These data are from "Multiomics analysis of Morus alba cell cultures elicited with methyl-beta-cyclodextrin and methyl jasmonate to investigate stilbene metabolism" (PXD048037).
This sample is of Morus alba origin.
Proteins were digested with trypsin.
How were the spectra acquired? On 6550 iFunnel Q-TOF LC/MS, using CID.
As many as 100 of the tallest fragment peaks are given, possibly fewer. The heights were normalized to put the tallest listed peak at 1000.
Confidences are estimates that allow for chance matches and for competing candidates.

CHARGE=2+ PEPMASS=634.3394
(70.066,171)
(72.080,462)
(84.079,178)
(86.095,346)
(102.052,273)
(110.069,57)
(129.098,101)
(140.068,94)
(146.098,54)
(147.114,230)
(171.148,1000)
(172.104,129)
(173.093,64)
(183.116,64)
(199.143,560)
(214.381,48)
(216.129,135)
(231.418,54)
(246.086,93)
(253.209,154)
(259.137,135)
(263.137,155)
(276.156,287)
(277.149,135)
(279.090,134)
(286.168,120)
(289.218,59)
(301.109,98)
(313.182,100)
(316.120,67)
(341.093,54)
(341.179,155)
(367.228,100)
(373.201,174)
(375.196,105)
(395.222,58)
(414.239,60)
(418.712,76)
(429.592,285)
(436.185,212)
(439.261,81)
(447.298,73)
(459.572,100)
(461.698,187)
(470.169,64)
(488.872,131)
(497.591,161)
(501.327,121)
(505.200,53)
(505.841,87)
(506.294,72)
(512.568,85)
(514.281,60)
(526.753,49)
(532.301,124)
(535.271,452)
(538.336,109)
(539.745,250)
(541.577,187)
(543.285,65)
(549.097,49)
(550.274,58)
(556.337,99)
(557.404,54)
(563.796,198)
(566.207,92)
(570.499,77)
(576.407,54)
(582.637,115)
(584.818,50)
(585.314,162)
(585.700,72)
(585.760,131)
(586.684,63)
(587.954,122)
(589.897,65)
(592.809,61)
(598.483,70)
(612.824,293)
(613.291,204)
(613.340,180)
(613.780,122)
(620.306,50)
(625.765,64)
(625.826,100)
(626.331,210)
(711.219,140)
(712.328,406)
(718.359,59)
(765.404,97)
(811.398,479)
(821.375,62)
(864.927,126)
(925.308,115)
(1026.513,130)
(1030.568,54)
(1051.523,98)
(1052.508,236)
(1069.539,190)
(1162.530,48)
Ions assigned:
171.15  a_2
199.14  b_2
811.40  y_6
72.08  immonium V
535.27  y_8++
712.33  y_5
86.10  immonium L/I
276.16  y_2
1052.51  y_8-NH3
147.11  y_1
436.19  y_3
1069.54  y_8
84.08  immonium K-NH3
538.34  b_5-H2O
625.83  precursor-NH3++
556.34  b_5
1051.52  y_8-H2O
439.26  b_4-H2O
526.75  y_8-NH3++
Proposed sequence: VVSK[+43.0058]VYLC[+57.0215]EK
Assignment confidence: high
Elemental formula: C56H94N14O17S
Monoisotopic mass: 1266.6642 Da
Precursor error: +0.0 ppm
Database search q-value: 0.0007
Protein: Succinate--CoA ligase [ADP-forming] subunit beta, mitochondrial (L484_005931, W9R0G6)
Residues: 127-136
Measured neutral mass: 1266.664 Da